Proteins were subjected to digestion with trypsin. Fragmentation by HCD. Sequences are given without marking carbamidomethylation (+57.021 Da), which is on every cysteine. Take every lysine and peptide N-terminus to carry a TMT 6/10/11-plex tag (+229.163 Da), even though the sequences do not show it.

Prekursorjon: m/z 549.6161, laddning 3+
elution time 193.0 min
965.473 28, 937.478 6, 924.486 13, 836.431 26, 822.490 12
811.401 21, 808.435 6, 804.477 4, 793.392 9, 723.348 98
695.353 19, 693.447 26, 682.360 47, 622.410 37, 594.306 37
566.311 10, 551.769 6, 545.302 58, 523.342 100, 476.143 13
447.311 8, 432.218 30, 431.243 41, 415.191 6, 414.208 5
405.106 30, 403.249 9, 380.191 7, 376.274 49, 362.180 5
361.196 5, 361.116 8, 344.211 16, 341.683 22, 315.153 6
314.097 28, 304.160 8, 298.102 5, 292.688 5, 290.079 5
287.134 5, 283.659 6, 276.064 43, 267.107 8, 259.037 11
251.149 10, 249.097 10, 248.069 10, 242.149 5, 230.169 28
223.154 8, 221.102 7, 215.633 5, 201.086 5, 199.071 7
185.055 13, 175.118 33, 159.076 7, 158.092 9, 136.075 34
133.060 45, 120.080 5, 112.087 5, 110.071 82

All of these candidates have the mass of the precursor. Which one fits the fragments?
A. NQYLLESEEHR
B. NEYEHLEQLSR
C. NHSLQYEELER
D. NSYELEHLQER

D

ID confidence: secure, 99%
Assignments:
110.07,immonium H
112.09,immonium R-NH3
136.08,immonium Y
158.09,y1-NH3
175.12,y1
223.15,internal-HL-CO
230.17,whole tag
242.15,internal-LQ
249.10,internal-EH-H2O
251.15,internal-HL
267.11,internal-EH
287.13,y2-NH3
304.16,y2
341.68,y5^2
344.21,b1
362.18,internal-LEH-H2O
380.19,internal-LEH
403.25,a2
414.21,y3-H2O
415.19,y3-NH3
431.24,b2
432.22,y3
545.30,y4
551.77,b7^2
566.31,a3
594.31,b3
682.36,y5
695.35,a4
723.35,b4
793.39,y6-H2O
808.44,a5
811.40,y6
836.43,b5
924.49,y7
937.48,a6
965.47,b6